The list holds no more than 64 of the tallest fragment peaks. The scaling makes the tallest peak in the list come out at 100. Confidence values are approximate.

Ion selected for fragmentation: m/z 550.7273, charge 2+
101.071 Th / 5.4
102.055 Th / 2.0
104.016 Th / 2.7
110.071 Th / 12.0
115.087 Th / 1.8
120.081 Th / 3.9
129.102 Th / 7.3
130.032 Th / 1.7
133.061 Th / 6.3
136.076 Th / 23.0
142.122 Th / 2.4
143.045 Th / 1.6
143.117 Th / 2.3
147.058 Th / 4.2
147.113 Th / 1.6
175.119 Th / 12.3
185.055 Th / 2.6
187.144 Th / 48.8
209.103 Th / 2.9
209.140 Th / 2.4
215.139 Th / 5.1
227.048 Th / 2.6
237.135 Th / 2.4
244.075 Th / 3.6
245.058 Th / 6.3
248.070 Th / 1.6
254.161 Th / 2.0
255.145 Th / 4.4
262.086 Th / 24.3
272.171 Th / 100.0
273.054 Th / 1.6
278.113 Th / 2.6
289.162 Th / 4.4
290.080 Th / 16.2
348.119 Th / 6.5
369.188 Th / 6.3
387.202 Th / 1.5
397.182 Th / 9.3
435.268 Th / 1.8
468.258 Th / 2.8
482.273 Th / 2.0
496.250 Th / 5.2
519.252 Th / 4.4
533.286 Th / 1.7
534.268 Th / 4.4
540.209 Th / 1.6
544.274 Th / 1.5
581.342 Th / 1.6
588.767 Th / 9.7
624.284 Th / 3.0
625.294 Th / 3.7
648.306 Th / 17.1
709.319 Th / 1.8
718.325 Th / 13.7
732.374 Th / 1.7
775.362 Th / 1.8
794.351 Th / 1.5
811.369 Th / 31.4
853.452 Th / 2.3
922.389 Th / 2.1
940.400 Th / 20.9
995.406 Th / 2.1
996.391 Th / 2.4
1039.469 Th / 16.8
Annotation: 175.119 = y1; 272.171 = y2; 387.202 = y3; 534.268 = y4; 648.306 = y5; 811.369 = y6; 290.080 = b2; 254.161 = y2-18; 255.145 = y2-17; 369.188 = y3-18; 794.351 = y6-17; 397.182 = y6-18(2+); 262.086 = a2; 278.113 = int(YN); 540.209 = int(YNFD); 120.081 = immonium F; 136.076 = immonium Y
Top candidate: DC(pam)YNFDPR (75%); none of these (25%)
Precursor neutral mass: 1099.440 Da

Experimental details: The sample was taken from Akkermansia muciniphila ATCC BAA-835. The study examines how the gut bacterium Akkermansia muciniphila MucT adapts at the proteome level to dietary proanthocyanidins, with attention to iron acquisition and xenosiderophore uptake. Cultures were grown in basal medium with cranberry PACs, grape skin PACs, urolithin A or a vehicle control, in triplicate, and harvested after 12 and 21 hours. Recorded for this sample: strain: MucT (ATCC BAA-835); material: cells; medium: basal medium; treatment: vehicle control; time: 21 h. The protease used was trypsin. How were the spectra acquired? On Orbitrap Exploris 480, using HCD.